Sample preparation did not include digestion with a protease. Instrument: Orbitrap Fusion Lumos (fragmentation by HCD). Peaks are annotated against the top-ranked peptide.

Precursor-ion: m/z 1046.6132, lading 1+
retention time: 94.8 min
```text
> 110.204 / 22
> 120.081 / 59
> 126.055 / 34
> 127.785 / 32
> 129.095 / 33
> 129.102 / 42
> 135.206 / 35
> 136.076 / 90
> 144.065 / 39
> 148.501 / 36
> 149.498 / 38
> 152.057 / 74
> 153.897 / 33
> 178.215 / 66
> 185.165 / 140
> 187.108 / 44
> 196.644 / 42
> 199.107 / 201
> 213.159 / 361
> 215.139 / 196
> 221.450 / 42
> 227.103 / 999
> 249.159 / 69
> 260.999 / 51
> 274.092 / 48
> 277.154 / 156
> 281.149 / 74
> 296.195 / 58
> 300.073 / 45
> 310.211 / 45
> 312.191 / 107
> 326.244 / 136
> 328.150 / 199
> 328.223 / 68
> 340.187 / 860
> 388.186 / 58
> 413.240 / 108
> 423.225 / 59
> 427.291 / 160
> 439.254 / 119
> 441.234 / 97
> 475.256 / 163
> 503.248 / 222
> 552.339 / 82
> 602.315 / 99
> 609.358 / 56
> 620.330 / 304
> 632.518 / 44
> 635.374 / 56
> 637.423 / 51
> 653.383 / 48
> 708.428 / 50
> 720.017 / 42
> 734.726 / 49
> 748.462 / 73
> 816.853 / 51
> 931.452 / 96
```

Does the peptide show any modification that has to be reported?
Nope.

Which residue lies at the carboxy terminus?
V (valine).

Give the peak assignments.
136.076 imm Y | 185.165 a(2) | 213.159 b(2) | 281.149 y(2) | 310.211 int. LLT-H2O | 312.191 int. LTP | 326.244 b(3) | 328.150 int. TPE | 328.223 int. LLT | 340.187 int. PEI | 427.291 b(4) | 441.234 int. LTPE | 503.248 int. PEIY | 602.315 y(5)-H2O | 620.330 y(5) | 635.374 b(6)-H2O | 653.383 b(6) | 748.462 b(7)-H2O

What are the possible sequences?
VLLTPEIYV
Estimated confidence: 99%
Other possibilities: n/a

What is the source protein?
Ubiquitin conjugation factor E4 A (UBE4A, Q14139), residues 213 to 221.